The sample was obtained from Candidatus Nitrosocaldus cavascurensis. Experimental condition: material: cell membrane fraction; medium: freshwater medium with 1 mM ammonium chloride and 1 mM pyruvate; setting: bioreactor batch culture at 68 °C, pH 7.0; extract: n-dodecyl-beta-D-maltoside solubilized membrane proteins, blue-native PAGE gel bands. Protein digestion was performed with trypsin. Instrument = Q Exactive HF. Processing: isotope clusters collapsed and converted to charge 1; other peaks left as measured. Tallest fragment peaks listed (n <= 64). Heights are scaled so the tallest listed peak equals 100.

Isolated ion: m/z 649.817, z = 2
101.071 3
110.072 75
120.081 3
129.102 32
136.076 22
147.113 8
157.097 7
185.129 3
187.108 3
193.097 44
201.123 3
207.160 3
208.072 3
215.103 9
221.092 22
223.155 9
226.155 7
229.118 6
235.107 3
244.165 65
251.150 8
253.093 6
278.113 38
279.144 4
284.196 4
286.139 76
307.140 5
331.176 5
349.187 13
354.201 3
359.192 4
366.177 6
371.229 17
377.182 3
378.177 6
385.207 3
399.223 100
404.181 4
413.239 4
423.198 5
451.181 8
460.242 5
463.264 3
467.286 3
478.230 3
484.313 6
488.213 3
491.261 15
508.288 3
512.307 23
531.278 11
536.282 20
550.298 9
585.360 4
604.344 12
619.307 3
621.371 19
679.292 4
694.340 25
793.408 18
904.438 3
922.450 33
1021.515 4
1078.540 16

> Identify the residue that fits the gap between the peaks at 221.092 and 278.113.
The two peaks differ by 57.021; this matches glycine (G), residue mass 57.021.

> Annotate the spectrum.
| m/z | ion |
|---|---|
| 129.102 | y1-H2O |
| 136.076 | immonium Y |
| 147.113 | y1 |
| 193.097 | a2 |
| 221.092 | b2 |
| 226.155 | y2-H2O |
| 244.165 | y2 |
| 278.113 | b3 |
| 286.139 | int. GVE |
| 349.187 | a4 |
| 359.192 | y3 |
| 377.182 | b4 |
| 385.207 | int. GVEV |
| 451.181 | int. YATD |
| 460.242 | y4 |
| 488.213 | b5-H2O |
| 531.278 | y5 |
| 694.340 | y6 |
| 793.408 | y7 |
| 904.438 | y8-H2O |
| 922.450 | y8 |
| 1021.515 | y9 |
| 1078.540 | y10 |

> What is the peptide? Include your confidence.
{"GYGVEVYATDPK": "99%"}

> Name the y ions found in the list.
y1, y2, y3, y4, y5, y6, y7, y8, y9 and y10.